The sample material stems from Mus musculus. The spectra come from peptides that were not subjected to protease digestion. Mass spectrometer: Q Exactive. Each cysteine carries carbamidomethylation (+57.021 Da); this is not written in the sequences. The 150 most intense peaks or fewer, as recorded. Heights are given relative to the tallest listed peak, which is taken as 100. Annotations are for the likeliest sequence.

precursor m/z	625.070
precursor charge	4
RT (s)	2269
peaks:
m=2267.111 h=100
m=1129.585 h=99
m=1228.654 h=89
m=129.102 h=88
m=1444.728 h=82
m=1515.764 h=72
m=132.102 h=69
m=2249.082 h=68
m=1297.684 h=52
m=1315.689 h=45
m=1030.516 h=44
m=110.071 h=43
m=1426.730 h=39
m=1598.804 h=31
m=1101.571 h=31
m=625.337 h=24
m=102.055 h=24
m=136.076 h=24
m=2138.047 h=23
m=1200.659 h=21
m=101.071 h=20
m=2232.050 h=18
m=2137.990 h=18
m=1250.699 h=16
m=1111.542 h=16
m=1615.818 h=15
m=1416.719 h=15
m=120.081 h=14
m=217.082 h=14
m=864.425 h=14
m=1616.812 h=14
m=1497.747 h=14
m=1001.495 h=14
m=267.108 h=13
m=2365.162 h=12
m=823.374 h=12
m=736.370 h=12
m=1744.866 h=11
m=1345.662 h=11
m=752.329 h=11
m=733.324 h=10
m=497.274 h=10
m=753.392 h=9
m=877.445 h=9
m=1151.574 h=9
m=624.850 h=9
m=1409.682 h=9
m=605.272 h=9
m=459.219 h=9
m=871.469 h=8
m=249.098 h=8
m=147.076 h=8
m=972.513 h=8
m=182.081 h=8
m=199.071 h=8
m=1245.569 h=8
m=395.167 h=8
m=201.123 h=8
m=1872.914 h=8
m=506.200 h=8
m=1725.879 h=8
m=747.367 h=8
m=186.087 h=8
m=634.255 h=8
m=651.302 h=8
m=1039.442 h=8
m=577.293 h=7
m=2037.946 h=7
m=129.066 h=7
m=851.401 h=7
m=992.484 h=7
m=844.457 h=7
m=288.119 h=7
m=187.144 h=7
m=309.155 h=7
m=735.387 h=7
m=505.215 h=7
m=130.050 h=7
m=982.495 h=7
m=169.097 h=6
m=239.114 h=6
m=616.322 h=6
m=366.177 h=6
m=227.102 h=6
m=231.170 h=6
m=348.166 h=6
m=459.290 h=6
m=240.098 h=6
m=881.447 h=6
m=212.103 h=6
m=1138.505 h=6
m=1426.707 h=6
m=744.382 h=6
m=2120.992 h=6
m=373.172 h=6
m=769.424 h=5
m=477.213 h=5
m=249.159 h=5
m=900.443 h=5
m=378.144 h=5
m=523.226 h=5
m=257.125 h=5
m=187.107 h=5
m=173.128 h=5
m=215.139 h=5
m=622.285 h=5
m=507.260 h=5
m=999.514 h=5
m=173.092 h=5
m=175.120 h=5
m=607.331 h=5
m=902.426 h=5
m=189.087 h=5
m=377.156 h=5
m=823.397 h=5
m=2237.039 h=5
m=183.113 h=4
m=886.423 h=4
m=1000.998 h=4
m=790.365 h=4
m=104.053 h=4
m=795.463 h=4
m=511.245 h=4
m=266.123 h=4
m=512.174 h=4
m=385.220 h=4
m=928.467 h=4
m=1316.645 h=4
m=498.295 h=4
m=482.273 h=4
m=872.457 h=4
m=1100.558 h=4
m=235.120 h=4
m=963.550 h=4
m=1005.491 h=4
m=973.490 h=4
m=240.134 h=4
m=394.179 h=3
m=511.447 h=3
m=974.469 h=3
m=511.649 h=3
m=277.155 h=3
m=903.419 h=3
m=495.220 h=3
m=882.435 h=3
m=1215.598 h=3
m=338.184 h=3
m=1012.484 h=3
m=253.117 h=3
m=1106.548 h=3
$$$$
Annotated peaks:
| m/z | ion |
|---|---|
| 132.10 | y(1) |
| 231.17 | y(2) |
| 497.27 | y(4) |
| 753.39 | y(6) |
| 881.45 | y(7) |
| 982.50 | y(8) |
| 844.46 | b(7) |
| 1030.52 | b(9) |
| 1129.59 | b(10) |
| 1228.65 | b(11) |
| 1315.69 | b(12) |
| 1444.73 | b(13) |
| 1515.76 | b(14) |
| 1744.87 | b(16) |
| 1872.91 | b(17) |
| 1001.00 | b(18)^2 |
| 2138.05 | b(19) |
| 240.13 | y(4)-H2O^2 |
| 864.43 | y(7)-NH3 |
| 2137.99 | y(19)-NH3 |
| 1297.68 | b(12)-H2O |
| 1426.71 | b(13)-H2O |
| 1497.75 | b(14)-H2O |
| 1598.80 | b(15)-H2O |
| 992.48 | b(18)-NH3^2 |
| 2249.08 | b(20)-H2O |
| 1200.66 | a(11) |
| 169.10 | int. VS-H2O |
| 173.09 | int. AT |
| 187.11 | int. VS |
| 187.14 | int. TI-CO |
| 189.09 | int. SE-CO |
| 199.07 | int. SE-H2O |
| 215.14 | int. TI |
| 217.08 | int. SE |
| 239.11 | int. HE-CO |
| 249.10 | int. HE-H2O |
| 257.13 | int. QQ |
| 266.12 | int. QH |
| 267.11 | int. HE |
| 288.12 | int. SEA |
| 348.17 | int. HEV-H2O |
| 366.18 | int. HEV |
| 377.16 | int. QHE-H2O |
| 395.17 | int. QHE |
| 523.23 | int. QQHE |
| 101.07 | Q immonium |
| 102.06 | E immonium |
| 110.07 | H immonium |
Match: KTIETRDGEVVSEATQQQHEVL
How sure: 99%
Chemical formula: C104H173N31O40 | Matched intensity: 52% | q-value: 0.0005 | Neutral mass: 2496.251 Da | Residues whose order the peaks leave open: K1-D7, G8-E9